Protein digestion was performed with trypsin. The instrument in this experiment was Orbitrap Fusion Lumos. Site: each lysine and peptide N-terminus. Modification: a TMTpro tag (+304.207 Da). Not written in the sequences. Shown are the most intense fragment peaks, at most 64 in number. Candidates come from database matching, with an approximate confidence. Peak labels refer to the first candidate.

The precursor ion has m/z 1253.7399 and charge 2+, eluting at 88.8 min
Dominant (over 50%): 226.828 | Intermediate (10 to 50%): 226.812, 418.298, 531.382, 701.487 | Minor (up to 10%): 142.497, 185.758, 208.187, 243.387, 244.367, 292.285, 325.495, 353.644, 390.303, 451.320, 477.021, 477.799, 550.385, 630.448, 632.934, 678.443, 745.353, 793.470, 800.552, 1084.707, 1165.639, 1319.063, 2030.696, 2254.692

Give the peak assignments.
451.320 = y1 | 550.385 = y2 | 678.443 = y3 | 793.470 = y4 | 1165.639 = y8 | 418.298 = b1 | 531.382 = b2 | 630.448 = b3 | 701.487 = b4 | 800.552 = b5 | 1084.707 = b8 | 390.303 = a1

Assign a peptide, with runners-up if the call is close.
ILVAVGNISGIASVDDQVK (0.99)

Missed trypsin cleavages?
There are none.

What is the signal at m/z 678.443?
Assignment for m/z 678.443: y3, i.e. the last 3 residues (QVK), charge 1+.

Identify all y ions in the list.
y1, y2, y3, y4 and y8.

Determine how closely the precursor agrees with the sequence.
The mass error is -0.4 ppm, as the calculated m/z is 1253.7404.